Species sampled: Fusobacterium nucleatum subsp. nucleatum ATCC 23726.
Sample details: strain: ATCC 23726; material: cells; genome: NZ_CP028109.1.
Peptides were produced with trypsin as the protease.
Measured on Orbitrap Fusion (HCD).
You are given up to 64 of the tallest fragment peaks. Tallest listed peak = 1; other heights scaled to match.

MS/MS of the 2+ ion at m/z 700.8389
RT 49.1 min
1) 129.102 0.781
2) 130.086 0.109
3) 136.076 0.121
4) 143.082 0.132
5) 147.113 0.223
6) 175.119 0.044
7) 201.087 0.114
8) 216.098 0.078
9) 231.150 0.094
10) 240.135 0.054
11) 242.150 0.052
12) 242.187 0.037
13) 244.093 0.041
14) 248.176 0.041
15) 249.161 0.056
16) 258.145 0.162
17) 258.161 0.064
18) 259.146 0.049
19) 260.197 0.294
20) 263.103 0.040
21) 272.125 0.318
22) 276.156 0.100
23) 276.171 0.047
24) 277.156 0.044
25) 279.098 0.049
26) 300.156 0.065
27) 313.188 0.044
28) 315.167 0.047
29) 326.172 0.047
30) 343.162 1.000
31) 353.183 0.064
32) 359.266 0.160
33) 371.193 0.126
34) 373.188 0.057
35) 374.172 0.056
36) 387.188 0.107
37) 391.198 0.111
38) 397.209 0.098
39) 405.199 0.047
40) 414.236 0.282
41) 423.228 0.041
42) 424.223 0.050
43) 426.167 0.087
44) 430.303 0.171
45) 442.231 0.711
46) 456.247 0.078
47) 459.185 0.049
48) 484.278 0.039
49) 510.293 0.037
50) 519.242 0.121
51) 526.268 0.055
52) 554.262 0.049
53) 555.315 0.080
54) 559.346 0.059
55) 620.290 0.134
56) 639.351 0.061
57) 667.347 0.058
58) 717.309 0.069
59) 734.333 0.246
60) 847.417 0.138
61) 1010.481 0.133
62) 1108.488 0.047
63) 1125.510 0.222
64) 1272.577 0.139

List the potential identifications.
KFDYINTNEEK (prob. 99%)

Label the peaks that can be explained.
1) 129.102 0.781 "y1-H2O"
2) 130.086 0.109 "y1-NH3"
3) 136.076 0.121 "immonium Y"
4) 143.082 0.132 "unknown"
5) 147.113 0.223 "y1"
6) 175.119 0.044 "unknown"
7) 201.087 0.114 "unknown"
8) 216.098 0.078 "unknown"
9) 231.150 0.094 "unknown"
10) 240.135 0.054 "unknown"
11) 242.150 0.052 "unknown"
12) 242.187 0.037 "unknown"
13) 244.093 0.041 "unknown"
14) 248.176 0.041 "a2"
15) 249.161 0.056 "unknown"
16) 258.145 0.162 "y2-H2O"
17) 258.161 0.064 "b2-H2O"
18) 259.146 0.049 "b2-NH3"
19) 260.197 0.294 "unknown"
20) 263.103 0.040 "unknown"
21) 272.125 0.318 "unknown"
22) 276.156 0.100 "y2"
23) 276.171 0.047 "b2"
24) 277.156 0.044 "unknown"
25) 279.098 0.049 "unknown"
26) 300.156 0.065 "unknown"
27) 313.188 0.044 "unknown"
28) 315.167 0.047 "unknown"
29) 326.172 0.047 "unknown"
30) 343.162 1.000 "unknown"
31) 353.183 0.064 "unknown"
32) 359.266 0.160 "unknown"
33) 371.193 0.126 "unknown"
34) 373.188 0.057 "b3-H2O"
35) 374.172 0.056 "b3-NH3"
36) 387.188 0.107 "y3-H2O"
37) 391.198 0.111 "b3"
38) 397.209 0.098 "unknown"
39) 405.199 0.047 "y3"
40) 414.236 0.282 "unknown"
41) 423.228 0.041 "unknown"
42) 424.223 0.050 "unknown"
43) 426.167 0.087 "int(FDY)"
44) 430.303 0.171 "unknown"
45) 442.231 0.711 "unknown"
46) 456.247 0.078 "unknown"
47) 459.185 0.049 "int(NTNE)"
48) 484.278 0.039 "unknown"
49) 510.293 0.037 "unknown"
50) 519.242 0.121 "y4"
51) 526.268 0.055 "a4"
52) 554.262 0.049 "b4"
53) 555.315 0.080 "unknown"
54) 559.346 0.059 "unknown"
55) 620.290 0.134 "y5"
56) 639.351 0.061 "a5"
57) 667.347 0.058 "b5"
58) 717.309 0.069 "y6-NH3"
59) 734.333 0.246 "y6"
60) 847.417 0.138 "y7"
61) 1010.481 0.133 "y8"
62) 1108.488 0.047 "b9-NH3"
63) 1125.510 0.222 "unknown"
64) 1272.577 0.139 "y10"

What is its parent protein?
Riboflavin biosynthesis protein (ribF, D5RBN4), residues 67 to 77.

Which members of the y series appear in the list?
y1, y2, y3, y4, y5, y6, y7, y8 and y10.

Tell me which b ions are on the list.
b2, b3, b4 and b5.

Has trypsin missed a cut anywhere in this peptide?
1 skipped, after K1.